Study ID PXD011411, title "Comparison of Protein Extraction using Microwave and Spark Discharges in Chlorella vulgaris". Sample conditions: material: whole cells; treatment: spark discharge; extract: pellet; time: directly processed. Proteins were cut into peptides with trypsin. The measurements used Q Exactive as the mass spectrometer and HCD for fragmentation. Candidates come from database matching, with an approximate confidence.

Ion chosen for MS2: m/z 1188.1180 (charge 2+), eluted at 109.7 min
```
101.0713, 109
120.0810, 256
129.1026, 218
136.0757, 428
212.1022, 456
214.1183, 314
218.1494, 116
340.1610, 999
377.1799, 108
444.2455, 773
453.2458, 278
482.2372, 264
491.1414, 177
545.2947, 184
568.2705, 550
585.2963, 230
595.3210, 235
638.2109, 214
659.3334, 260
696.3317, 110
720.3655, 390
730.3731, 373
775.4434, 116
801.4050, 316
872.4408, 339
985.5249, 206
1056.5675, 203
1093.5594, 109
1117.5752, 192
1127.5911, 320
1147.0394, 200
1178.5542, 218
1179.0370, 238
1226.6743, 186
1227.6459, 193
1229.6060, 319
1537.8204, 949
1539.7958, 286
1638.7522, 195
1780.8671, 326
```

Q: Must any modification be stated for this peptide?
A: No modifications to list.

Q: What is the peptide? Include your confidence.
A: AAPNQIDQPDVVAALAAANTPEAK, probability 99%

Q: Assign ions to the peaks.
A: imm(Q) 101.07 | y1-18 129.10 | AAA internal 214.12 | y2 218.15 | PNQ internal 340.16 | y4 444.25 | PNQI internal 453.25 | b5 482.24 | y5 545.29 | PNQID internal 568.27 | b6 595.32 | y6 659.33 | PNQIDQ internal 696.33 | y7 730.37 | y8 801.41 | y9 872.44 | y10 985.52 | y11 1056.57 | y12 1127.59 | y13 1226.67 | y16 1537.82

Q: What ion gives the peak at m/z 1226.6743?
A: m/z 1226.6743 represents y13, namely the last 13 residues (VAALAAANTPEAK), charge 1+.

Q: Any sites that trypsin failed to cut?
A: Missed sites: 0.